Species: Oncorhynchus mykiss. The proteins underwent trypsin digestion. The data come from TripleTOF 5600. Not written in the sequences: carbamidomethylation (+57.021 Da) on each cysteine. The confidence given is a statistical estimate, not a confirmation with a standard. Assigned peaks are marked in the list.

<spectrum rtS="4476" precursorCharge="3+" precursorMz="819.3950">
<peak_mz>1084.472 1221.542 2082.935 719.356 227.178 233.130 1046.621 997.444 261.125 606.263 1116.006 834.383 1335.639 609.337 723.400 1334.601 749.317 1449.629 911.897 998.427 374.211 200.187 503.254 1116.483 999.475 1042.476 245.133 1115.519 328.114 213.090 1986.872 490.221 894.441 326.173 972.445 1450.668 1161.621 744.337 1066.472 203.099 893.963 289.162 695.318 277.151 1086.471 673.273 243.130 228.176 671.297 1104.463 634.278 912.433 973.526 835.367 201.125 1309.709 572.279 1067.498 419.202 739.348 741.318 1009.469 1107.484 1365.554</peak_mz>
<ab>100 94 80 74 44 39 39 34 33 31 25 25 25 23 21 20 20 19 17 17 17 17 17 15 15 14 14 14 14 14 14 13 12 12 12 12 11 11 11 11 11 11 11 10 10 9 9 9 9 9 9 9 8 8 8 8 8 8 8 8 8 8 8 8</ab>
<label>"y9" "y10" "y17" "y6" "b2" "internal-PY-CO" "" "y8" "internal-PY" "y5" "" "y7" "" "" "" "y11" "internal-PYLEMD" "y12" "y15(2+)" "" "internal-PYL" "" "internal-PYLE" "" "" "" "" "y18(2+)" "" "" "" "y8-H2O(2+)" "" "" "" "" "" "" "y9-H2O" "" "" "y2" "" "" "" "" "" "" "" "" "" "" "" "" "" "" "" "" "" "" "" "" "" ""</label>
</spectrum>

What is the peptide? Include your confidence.
LIFPYLEMDLHSYDLGMENR
Est. probability: 0.99
Other candidates: none close

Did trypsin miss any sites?
Missed sites: 0.